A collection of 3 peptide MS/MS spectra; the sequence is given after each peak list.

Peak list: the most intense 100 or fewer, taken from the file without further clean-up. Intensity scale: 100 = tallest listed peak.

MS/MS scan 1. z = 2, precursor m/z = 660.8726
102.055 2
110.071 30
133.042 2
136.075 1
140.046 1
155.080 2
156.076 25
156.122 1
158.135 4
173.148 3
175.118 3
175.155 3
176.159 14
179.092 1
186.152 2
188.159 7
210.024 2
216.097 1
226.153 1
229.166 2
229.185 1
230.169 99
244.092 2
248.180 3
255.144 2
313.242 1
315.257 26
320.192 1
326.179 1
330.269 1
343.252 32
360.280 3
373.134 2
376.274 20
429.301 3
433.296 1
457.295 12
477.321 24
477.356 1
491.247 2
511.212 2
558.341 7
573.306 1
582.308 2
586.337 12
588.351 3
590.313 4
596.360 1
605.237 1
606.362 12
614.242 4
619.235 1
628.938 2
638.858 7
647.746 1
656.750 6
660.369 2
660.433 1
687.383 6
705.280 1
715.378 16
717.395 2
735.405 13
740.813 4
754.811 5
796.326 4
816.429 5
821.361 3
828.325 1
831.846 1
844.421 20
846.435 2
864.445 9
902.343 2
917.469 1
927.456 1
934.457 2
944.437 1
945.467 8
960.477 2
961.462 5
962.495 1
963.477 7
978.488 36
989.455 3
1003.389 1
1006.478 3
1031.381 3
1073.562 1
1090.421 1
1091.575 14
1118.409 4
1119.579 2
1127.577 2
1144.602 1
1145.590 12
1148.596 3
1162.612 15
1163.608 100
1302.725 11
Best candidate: (+229.16)-INEEETK(+229.16)
Confidence: almost certain, 99%
Source protein: Proteasome subunit alpha type-4 (NEMVEDRAFT_v1g148426, A7T700)
Position in protein: 135-141
Fragment matches: 102.055 Imm-E | 230.169 whole tag | 315.257 a1 | 343.252 b1 | 373.134 int NEE | 376.274 y1 | 429.301 a2 | 457.295 b2 | 477.321 y2 | 558.341 a3 | 586.337 b3 | 588.351 y3-18 | 606.362 y3 | 687.383 a4 | 715.378 b4 | 717.395 y4-18 | 735.405 y4 | 816.429 a5 | 844.421 b5 | 846.435 y5-18 | 864.445 y5 | 917.469 a6 | 927.456 b6-18 | 945.467 b6 | 960.477 y6-18 | 961.462 y6-17 | 978.488 y6

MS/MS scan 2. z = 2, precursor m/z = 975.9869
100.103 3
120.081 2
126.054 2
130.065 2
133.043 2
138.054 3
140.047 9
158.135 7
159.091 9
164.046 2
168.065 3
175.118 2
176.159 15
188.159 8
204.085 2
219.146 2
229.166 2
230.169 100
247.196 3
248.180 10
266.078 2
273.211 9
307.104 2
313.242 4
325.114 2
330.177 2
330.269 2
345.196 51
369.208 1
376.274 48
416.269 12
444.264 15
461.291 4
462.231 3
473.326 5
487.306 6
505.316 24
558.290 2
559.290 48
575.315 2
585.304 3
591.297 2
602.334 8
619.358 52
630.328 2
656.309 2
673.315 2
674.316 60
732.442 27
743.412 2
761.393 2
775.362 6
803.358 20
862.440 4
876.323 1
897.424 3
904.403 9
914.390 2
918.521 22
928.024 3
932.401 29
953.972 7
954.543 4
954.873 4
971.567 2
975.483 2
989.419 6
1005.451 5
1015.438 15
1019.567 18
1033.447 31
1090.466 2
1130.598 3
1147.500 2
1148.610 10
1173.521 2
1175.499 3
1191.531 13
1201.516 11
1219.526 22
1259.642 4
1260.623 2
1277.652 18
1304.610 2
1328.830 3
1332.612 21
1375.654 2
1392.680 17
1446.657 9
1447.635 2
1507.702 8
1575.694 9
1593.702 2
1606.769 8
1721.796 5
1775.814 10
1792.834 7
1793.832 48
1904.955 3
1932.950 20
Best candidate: (+229.16)-DVDDEETWINEK(+229.16)
Confidence: almost certain, 99%
Source protein: Spectrin beta chain (NEMVEDRAFT_v1g165235, A7S1C0)
Position in protein: 1474-1485
Fragment matches: 159.091 Imm-W | 230.169 whole tag | 345.196 b1 | 376.274 y1 | 416.269 a2 | 444.264 b2 | 487.306 y2-18 | 505.316 y2 | 559.290 b3 | 602.334 y3-17 | 619.358 y3 | 630.328 y8-18^2 | 656.309 b4-18 | 674.316 b4 | 732.442 y4 | 775.362 a5 | 803.358 b5 | 904.403 a6 | 914.390 b6-18 | 918.521 y5 | 932.401 b6 | 1005.451 a7 | 1015.438 b7-18 | 1019.567 y6 | 1033.447 b7 | 1130.598 y7-18 | 1148.610 y7 | 1191.531 a8 | 1201.516 b8-18 | 1219.526 b8 | 1259.642 y8-18 | 1260.623 y8-17 | 1277.652 y8 | 1304.610 a9 | 1332.612 b9 | 1375.654 y9-17 | 1392.680 y9 | 1446.657 b10 | 1507.702 y10 | 1575.694 b11 | 1606.769 y11

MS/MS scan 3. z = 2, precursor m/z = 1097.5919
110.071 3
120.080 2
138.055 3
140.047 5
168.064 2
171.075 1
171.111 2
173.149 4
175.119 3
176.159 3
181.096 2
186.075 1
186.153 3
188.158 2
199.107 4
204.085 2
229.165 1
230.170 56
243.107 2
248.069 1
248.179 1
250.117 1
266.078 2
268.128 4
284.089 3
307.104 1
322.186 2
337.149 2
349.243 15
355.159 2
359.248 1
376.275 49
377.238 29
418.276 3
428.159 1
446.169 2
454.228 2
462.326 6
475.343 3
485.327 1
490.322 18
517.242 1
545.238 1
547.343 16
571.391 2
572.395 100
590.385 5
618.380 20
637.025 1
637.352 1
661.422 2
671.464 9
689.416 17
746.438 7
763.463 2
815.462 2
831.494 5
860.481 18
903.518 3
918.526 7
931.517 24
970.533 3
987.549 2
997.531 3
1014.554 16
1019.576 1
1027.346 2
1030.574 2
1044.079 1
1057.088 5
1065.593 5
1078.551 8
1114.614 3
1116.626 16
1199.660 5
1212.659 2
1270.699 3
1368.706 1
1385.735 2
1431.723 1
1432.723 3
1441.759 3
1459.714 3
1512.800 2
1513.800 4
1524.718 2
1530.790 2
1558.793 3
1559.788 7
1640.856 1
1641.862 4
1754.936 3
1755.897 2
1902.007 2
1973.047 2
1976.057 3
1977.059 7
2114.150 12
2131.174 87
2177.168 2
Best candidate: (+229.16)-FLGAAGNAM(+15.99)PTSC(+57.02)VPVK(+229.16)
Confidence: almost certain, 99%
Fragment matches: 120.080 Imm-F | 171.111 int LG | 181.096 int PT-18 | 199.107 int PT | 230.170 whole tag | 243.107 int AGN | 248.069 int SC(+57.02) | 349.243 a1 | 359.248 y1-17 | 376.275 y1 | 377.238 b1 | 446.169 int PTSC(+57.02) | 462.326 a2 | 475.343 y2 | 490.322 b2 | 545.238 int PTSC(+57.02)V | 547.343 b3 | 572.395 y3 | 590.385 a4 | 618.380 b4 | 661.422 a5 | 671.464 y4 | 689.416 b5 | 746.438 b6 | 831.494 y5 | 860.481 b7 | 903.518 a8 | 918.526 y6 | 931.517 b8 | 1014.554 b9-64 | 1019.576 y7 | 1065.593 precursor-64^2 | 1078.551 b9 | 1116.626 y8 | 1199.660 y9-64 | 1212.659 b11-64 | 1270.699 y10-64 | 1431.723 y11-17 | 1441.759 y12-64 | 1459.714 b13-64 | 1512.800 y13-64 | 1558.793 y13-18 | 1640.856 y15-64

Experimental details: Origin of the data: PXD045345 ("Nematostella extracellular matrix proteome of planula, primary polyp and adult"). The analysed material came from Nematostella vectensis. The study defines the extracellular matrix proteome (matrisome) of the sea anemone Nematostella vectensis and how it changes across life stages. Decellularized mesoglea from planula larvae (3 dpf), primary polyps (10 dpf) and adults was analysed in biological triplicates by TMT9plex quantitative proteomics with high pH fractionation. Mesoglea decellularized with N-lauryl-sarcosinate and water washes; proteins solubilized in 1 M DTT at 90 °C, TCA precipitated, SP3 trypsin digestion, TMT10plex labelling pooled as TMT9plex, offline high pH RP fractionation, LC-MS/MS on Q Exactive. Protease for the digest: trypsin. MS instrument: Q Exactive.